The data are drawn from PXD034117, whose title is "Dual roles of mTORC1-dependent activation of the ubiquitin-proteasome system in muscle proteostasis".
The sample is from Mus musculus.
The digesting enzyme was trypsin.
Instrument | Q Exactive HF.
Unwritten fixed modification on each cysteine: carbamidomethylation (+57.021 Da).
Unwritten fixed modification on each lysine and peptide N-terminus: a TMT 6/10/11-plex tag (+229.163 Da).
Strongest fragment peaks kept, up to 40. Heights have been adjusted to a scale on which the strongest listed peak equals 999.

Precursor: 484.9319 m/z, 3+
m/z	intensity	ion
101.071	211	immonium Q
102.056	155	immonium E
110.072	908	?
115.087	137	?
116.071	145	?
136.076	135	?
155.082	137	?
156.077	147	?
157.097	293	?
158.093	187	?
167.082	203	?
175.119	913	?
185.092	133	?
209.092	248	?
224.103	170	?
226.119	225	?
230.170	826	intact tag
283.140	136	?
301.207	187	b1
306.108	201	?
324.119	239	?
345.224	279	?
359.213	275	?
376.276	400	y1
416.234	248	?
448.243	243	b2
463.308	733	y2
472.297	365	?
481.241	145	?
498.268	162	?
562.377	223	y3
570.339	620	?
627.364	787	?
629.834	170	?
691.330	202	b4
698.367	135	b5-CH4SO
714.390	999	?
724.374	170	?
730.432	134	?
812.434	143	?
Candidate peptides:
  AM(+15.99)QDAEVSK: confident, 99%
PTMs: oxidation on M2
Theoretical neutral mass: 1451.7696 Da
Mass error: +3.0 ppm
Bond coverage: 6 of 8
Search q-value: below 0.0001
Source protein: Stress-70 protein, mitochondrial (Hspa9, P38647)
Position in protein: 369-377
Species: Mus musculus
Observed mass: 1451.774 Da
Residues the ladder does not order: Q3-D4, A5-E6